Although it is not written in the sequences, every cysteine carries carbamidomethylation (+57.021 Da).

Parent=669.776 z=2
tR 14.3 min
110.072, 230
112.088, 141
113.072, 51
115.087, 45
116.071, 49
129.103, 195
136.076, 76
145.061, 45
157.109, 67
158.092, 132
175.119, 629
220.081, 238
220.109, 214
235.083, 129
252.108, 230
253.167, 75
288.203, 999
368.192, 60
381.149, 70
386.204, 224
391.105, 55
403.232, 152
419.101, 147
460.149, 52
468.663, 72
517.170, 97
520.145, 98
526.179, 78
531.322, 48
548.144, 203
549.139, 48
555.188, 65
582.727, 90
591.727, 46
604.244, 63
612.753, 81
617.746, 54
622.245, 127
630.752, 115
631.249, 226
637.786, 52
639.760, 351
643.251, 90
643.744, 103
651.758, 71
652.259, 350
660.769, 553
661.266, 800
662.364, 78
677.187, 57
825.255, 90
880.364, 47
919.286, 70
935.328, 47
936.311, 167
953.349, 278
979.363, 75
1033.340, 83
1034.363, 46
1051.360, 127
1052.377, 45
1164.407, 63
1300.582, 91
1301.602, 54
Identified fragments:
110.072: imm(H)
112.088: imm(R-NH3)
157.109: y1-H2O
158.092: y1-NH3
175.119: y1
235.083: b2-NH3
252.108: b2
288.203: y2
381.149: b3
386.204: y3-NH3
403.232: y3
460.149: b7-NH3++
468.663: b7++
517.170: b8-H2O++
520.145: a4
526.179: b8++
531.322: y4
548.144: b4
582.727: b9++
604.244: y9-NH3++
612.753: y9++
660.769: precursor-H2O++
661.266: precursor-NH3++
662.364: y5
677.187: b5
919.286: b7-NH3
936.311: b7
1033.340: b8-H2O
1051.360: b8
1164.407: b9
Possible peptides: {"NHEEEMKDLR with a calcium ion in place of two protons (+37.947 Da); the site is not settled": "very likely, 90%"}
From protein: Keratin, type I cytoskeletal 10 (KRT10, P13645) | Species: Homo sapiens

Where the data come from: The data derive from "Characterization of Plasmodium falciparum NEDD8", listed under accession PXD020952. Species of origin: Plasmodium falciparum D10. The study characterises the NEDD8 homolog of the malaria parasite Plasmodium falciparum and asks which parasite proteins it is conjugated to. Parasites expressing HA-tagged PfNEDD8 and wild type parasites were lysed and immunoprecipitated with anti-HA antibodies, and the eluates were analysed by LC-MS/MS, with the wild type immunoprecipitate serving as the non-specific control. Sample conditions: strain: D10; material: asexual erythrocytic stage parasites (saponin-isolated); treatment: anti-HA immunoprecipitation; medium: RPMI1640-albumax in human erythrocytes; time: asynchronous culture; extract: anti-HA immunoprecipitate, in-gel trypsin digest. Proteolysis: trypsin. Acquisition: HCD on Q Exactive HF.